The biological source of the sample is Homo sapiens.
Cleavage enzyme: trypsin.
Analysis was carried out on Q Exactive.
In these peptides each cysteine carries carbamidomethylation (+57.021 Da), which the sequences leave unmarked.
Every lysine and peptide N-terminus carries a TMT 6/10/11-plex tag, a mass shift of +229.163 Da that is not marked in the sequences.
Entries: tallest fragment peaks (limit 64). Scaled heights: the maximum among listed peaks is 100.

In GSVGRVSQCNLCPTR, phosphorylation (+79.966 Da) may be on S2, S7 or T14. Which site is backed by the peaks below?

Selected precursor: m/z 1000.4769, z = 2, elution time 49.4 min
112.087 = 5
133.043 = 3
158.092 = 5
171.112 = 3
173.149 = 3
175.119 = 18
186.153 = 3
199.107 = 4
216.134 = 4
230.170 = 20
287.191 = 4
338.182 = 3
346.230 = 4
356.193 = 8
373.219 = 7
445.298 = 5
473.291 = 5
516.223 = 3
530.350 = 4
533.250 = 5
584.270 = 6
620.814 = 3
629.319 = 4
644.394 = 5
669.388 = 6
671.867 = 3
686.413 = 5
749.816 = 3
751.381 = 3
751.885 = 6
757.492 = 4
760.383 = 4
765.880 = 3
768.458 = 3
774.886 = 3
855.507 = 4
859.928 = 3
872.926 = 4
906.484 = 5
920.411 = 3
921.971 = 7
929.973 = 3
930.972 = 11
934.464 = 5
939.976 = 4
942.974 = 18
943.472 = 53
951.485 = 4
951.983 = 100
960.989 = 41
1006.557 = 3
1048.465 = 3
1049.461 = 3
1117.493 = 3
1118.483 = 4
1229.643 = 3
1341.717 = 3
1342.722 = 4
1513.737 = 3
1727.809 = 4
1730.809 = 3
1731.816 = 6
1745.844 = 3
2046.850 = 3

The peptide is GSVGRVS(ph)QCNLCPTR, with the modification on S7. The observation of b3 at 473.291 and b5 at 686.413 is consistent with S7 and inconsistent with S2. S7 fits y3 at 373.219, y4 at 533.250 and y6 at 760.383; the alternative, T14, fails to.

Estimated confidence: firm, 99%
Fragment ions: 175.12 -> y1 +R, 373.22 -> y3 +PT, 533.25 -> y4 +C, 760.38 -> y6 +NL, 920.41 -> y7 +C, 1048.47 -> y8 +Q, 287.19 -> b1 +G, 473.29 -> b3 +SV, 686.41 -> b5 +GR, 158.09 -> y1-NH3, 356.19 -> y3-NH3, 516.22 -> y4-NH3, 1117.49 -> y9-H3PO4, 669.39 -> b5-NH3, 768.46 -> b6-NH3, 934.46 -> b7-H2O, 346.23 -> a2, 445.30 -> a3, 951.49 -> prec-H3PO4^2+, 112.09 -> imm. R-NH3, 133.04 -> imm. C(cam), 230.17 -> whole tag, 1049.46 -> y8 iso1